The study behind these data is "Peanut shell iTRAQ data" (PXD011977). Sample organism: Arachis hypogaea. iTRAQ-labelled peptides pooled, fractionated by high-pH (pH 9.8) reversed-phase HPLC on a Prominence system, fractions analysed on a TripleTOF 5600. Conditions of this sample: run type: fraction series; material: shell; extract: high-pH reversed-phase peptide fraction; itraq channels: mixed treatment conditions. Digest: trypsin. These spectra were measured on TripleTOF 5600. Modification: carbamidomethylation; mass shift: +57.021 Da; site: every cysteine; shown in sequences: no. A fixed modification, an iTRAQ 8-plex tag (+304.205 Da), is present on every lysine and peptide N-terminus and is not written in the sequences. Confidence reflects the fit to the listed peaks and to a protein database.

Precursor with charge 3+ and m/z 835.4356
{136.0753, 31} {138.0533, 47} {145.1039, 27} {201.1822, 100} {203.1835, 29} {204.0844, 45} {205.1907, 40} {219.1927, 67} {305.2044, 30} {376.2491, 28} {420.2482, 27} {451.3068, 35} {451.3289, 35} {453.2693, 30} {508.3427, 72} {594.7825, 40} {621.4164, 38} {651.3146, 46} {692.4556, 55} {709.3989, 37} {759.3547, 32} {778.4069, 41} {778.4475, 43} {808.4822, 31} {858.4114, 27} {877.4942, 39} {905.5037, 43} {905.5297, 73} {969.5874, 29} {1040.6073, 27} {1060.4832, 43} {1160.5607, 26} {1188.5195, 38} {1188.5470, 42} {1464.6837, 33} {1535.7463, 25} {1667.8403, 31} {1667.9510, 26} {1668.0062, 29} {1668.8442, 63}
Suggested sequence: DHSDVSN(+0.98)QLYANYAIGK (confidence 95%)
Modifications: deamidation on N7
Formula: C96[13C]14H170N28[15N]2O36
Calculated monoisotopic mass: 2503.2804 Da
Precursor mass error: +1.8 ppm
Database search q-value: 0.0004
Observed mass: 2503.285 Da
Order taken from the database: D1-D4, S6-N7, N12-Y13, G16-K17
What each peak is: 508.3427 (y2 +GK); 621.4164 (y3 +I); 692.4556 (y4 +A); 1040.6073 (y7 +ANY); 759.3547 (b4); 858.4114 (b5 +V); 1060.4832 (b7 +SN(+0.98)); 1188.5470 (b8 +Q); 594.7825 (b8 2+); 651.3146 (b9 2+ +L); 1464.6837 (b10 +Y); 1535.7463 (b11 +A); 136.0753 (imm. Y)